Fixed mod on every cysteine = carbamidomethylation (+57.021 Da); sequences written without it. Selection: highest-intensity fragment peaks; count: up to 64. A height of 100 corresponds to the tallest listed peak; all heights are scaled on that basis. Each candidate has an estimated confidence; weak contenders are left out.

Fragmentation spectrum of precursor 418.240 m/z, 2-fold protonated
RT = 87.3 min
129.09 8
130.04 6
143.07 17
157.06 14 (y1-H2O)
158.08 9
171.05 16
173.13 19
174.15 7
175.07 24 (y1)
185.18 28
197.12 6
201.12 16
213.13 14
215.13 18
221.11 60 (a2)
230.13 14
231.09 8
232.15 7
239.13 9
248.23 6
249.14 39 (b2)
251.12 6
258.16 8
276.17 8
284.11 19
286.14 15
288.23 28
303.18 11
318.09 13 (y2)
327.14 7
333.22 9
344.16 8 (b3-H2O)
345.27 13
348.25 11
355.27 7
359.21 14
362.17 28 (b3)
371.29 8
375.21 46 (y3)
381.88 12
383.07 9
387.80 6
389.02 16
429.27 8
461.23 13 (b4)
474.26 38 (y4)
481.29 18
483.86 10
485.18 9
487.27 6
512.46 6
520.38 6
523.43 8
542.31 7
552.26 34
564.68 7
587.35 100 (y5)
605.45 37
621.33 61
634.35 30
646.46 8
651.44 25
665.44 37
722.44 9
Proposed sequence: TFLVGE[Methyl]R, probability 0.80; else FTLEVAR, probability 0.05
Precursor neutral mass: 834.465 Da

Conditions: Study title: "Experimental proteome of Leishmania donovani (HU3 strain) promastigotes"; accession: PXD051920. Sample species: Leishmania donovani. Digestion of the proteins employed trypsin. Instrument = LTQ Orbitrap Velos. Fragment tolerance: 0.5 m/z.